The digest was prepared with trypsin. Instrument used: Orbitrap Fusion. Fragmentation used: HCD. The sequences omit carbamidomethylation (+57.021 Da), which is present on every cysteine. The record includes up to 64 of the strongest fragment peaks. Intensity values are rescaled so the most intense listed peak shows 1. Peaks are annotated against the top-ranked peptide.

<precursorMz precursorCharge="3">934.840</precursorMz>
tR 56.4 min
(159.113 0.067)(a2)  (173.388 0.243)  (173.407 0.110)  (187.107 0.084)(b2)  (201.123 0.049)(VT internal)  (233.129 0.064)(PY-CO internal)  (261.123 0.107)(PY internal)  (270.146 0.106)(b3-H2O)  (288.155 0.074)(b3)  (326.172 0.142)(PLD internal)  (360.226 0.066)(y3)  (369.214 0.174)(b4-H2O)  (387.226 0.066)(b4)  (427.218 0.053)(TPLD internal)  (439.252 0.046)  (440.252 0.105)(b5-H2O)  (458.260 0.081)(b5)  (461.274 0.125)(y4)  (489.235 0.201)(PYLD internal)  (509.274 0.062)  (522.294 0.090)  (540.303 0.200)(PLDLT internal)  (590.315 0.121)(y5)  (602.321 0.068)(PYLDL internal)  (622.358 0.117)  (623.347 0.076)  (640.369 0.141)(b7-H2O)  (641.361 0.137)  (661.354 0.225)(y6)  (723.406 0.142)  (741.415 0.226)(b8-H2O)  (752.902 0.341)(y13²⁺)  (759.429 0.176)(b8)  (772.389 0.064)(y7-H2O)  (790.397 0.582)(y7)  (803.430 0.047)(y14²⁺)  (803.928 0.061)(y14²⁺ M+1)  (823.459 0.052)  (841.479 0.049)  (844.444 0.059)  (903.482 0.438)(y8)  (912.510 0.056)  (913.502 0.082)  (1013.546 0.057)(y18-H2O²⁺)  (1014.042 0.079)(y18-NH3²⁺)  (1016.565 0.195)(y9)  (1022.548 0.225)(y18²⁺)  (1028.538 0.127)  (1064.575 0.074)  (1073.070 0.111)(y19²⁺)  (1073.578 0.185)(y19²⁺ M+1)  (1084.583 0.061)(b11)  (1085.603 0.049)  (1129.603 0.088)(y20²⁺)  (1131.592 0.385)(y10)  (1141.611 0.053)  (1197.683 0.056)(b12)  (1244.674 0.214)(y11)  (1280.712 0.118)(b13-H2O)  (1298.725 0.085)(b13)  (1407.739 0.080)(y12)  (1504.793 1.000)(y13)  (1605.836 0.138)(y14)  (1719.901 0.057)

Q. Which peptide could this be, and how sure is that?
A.
  SVTVASLTPLDLTPYLDLIEAETNVK: very high, 99%

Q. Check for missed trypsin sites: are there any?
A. No, none.

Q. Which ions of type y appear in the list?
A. y3, y4, y5, y6, y7, y8, y9, y10, y11, y12, y13, y14, y18, y19 and y20.

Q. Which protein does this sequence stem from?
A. Isoleucine--tRNA ligase (ileS, A0A0D8FWJ5), residues 859 to 884.

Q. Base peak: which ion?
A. m/z 1504.793 represents y13, namely the last 13 residues (PYLDLIEAETNVK), charge 1+.